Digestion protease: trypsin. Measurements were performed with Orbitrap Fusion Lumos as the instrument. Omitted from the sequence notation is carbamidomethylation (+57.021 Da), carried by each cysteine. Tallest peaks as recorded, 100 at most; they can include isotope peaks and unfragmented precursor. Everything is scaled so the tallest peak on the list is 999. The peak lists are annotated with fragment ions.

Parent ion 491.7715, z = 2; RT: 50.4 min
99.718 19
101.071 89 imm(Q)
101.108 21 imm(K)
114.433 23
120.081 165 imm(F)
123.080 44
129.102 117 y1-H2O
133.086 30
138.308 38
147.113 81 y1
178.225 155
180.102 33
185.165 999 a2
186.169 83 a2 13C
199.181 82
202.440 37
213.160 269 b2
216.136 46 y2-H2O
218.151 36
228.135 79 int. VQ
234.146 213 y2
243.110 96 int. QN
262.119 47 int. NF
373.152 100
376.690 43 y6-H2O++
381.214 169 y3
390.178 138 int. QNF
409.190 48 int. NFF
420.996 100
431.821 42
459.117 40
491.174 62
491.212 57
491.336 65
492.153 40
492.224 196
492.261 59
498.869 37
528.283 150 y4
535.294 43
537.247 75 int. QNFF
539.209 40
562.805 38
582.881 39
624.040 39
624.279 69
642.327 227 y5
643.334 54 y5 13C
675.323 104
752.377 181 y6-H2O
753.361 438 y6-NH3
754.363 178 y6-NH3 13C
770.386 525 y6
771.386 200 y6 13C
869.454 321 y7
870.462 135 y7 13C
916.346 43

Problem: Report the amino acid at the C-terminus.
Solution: Lysine, i.e. K.

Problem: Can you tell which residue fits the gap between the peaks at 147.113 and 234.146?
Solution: The gap is 87.033, which matches serine (S), residue mass 87.032.

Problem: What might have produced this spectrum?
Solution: IVQNFFSK
How sure: 0.99

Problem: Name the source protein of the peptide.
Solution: Uncharacterized protein (PBANKA_0505300, A0A509AIN4), residues 1073 to 1080.

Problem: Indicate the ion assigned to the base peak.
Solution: At m/z 185.165: a2, corresponding to the first 2 residues (IV), charge 1+, minus CO.

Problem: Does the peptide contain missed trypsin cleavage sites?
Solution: No missed cleavages.